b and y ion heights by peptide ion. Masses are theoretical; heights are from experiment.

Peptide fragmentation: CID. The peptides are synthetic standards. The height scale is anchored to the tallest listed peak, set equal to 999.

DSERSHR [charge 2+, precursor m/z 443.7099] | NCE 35
175.119 156 y1
203.066 5 b2
278.159 129 y4++
288.125 3 b5++
312.178 24 y2
332.109 3 b3
342.680 35 y5++
356.654 38 b6++
386.196 999 y6++
399.210 57 y3
488.210 20 b4
555.311 3 y4
575.242 15 b5
684.354 26 y5
712.301 229 b6
771.386 1 y6

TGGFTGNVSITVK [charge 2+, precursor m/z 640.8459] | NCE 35
216.098 64 b3
246.181 44 y2
347.229 690 y3
363.166 120 b4
409.243 5 y8++
459.766 30 y9++
460.313 266 y4
464.214 122 b5
521.235 26 b6
533.301 81 y10++
547.345 287 y5
561.811 147 y11++
590.322 76 y12++
635.278 7 b7
646.413 70 y6
734.347 107 b8
760.456 137 y7
817.478 694 y8
821.379 84 b9
918.525 999 y9
934.463 320 b10
1035.510 52 b11
1065.594 51 y10
1122.615 45 y11
1134.579 85 b12
1179.637 4 y12

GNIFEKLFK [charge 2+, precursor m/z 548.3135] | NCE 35
172.072 156 b2
268.184 8 y4++
285.156 137 b3
294.181 130 y2
345.184 2 b6++
406.239 49 y6++
407.265 145 y3
432.224 27 b4
462.781 449 y7++
475.261 4 b8++
519.803 99 y8++
535.360 189 y4
561.267 53 b5
664.403 316 y5
689.362 30 b6
802.446 163 b7
811.471 999 y6
924.555 160 y7
949.514 212 b8
1038.598 1 y8

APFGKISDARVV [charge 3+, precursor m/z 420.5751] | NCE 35
169.097 78 b2
187.132 3 y3++
217.155 14 y2
251.145 2 b5++
280.164 6 y5++
307.687 9 b6++
316.166 36 b3
323.680 16 y6++
351.203 14 b7++
373.187 34 b4
373.256 34 y3
380.222 15 y7++
408.716 28 b8++
444.235 110 b9++
444.269 110 y8++
444.293 110 y4
472.780 250 y9++
501.282 23 b5
522.285 5 b10++
546.314 999 y10++
559.320 35 y5
571.819 48 b11++
594.840 164 y11++
614.366 14 b6
646.352 46 y6
701.398 2 b7
759.436 21 y7
816.425 1 b8
887.462 1 b9
887.531 1 y8
944.552 1 y9

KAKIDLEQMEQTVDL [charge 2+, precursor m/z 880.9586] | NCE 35
247.129 1 y2
328.234 24 b3
346.197 4 y3
441.318 47 b4
447.245 27 y4
463.769 2 b8++
529.289 10 b9++
556.345 161 b5
575.304 61 y5
593.810 11 b10++
657.840 73 b11++
669.429 193 b6
704.346 58 y6
708.364 205 b12++
757.898 961 b13++
781.393 22 y13++
798.472 279 b7
815.411 999 b14++
835.387 32 y7
926.531 182 b8
963.445 82 y8
1057.571 207 b9
1092.488 34 y9
1186.614 241 b10
1205.572 54 y10
1314.672 184 b11
1320.599 12 y11
1415.720 45 b12
1433.683 11 y12
1514.788 11 b13
1561.778 19 y13
1629.815 2 b14
1632.815 25 y14